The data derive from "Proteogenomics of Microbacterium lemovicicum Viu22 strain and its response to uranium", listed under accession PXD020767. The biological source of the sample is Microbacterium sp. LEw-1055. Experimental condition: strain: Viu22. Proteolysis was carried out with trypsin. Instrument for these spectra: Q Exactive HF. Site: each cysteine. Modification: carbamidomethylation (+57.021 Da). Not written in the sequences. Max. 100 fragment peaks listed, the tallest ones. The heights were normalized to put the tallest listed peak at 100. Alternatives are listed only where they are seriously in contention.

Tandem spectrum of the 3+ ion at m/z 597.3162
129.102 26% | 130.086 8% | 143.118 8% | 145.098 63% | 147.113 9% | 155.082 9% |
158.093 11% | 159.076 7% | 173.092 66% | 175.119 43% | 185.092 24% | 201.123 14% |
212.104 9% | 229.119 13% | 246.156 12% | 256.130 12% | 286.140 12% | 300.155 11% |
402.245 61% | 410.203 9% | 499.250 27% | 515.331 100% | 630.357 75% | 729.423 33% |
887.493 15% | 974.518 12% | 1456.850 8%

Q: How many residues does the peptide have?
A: Residues: 19.

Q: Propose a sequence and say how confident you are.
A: TATTAALDASSAVDLGVAR - almost certain

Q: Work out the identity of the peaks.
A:
- y1, 175.12
- y2, 246.16
- y4, 402.25
- y5, 515.33
- y7, 729.42
- y9, 887.49
- y10, 974.52
- b2, 173.09
- y1-NH3, 158.09
- b2-H2O, 155.08
- b3-H2O, 256.13
- b6-H2O, 499.25
- a2, 145.10
- internal AS, 159.08
- internal LD-CO, 201.12
- internal LD, 229.12
- internal AVD, 286.14
- internal ALD, 300.16

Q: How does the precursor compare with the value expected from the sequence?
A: A theoretical m/z of 597.3145 puts the error at +2.8 ppm.

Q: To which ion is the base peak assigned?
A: m/z 515.331 is due to y5, that is, the last 5 residues (LGVAR), charge 1+.

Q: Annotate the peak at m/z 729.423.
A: The peak at m/z 729.423 is the ion y7, which here means the last 7 residues (VDLGVAR), charge 1+.

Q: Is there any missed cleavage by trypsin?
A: Missed sites: 0.